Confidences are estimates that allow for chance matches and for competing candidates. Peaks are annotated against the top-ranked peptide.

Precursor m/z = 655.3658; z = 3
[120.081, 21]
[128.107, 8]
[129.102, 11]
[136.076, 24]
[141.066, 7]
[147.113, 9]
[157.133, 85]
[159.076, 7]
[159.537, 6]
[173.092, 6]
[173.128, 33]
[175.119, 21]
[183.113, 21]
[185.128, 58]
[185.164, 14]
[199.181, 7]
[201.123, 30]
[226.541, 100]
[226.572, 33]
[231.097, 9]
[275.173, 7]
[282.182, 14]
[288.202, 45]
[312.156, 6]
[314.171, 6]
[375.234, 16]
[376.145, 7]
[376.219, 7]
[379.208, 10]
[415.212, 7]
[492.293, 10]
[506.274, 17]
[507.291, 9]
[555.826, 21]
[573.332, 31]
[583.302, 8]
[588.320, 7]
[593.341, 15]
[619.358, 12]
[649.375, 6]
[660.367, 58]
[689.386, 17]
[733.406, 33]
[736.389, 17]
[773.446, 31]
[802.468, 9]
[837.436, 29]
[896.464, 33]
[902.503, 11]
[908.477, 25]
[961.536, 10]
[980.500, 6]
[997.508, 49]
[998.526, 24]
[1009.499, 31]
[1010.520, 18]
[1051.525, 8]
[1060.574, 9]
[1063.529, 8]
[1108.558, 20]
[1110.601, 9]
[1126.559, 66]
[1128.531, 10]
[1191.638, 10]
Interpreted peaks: 175.119 = y1, 288.202 = y2, 573.332 = y5, 660.367 = y6, 773.446 = y7, 902.503 = y8, 1060.574 = y10, 379.208 = b3, 492.293 = b4, 593.341 = b5, 961.536 = b9, 1191.638 = b11
Assignment: IQHLTPTLGTEISGIDLR (0.99)
Formula: C86H146N24O28
Monoisotopic mass: 1963.0738 Da
Precursor error: +0.9 ppm
Intensity explained: 20%
Backbone bonds with an ion: 11 of 17
Protein match: TauD/TfdA-like domain-containing protein (FOMPIDRAFT_1059637, S8FU14)
Residues the ladder does not order: I1-H3, P6-L8, G14-D16
Looks chimeric with: AIETYNLMSLR (2+), giving 185.128 = b2, 314.171 = b3, 375.234 = y3, 506.274 = y4, 619.358 = y5, 733.406 = y6, 896.464 = y7, 997.508 = y8, 1126.559 = y9

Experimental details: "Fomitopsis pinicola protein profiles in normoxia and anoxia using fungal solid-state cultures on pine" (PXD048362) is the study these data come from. Derived from Fomitopsis pinicola. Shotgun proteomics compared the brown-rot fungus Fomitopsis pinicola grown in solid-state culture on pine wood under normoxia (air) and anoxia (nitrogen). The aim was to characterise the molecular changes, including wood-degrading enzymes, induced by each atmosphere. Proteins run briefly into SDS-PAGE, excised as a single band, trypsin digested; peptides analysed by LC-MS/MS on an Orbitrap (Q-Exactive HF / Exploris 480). Digestion: trypsin. Instrument: Orbitrap Exploris 480.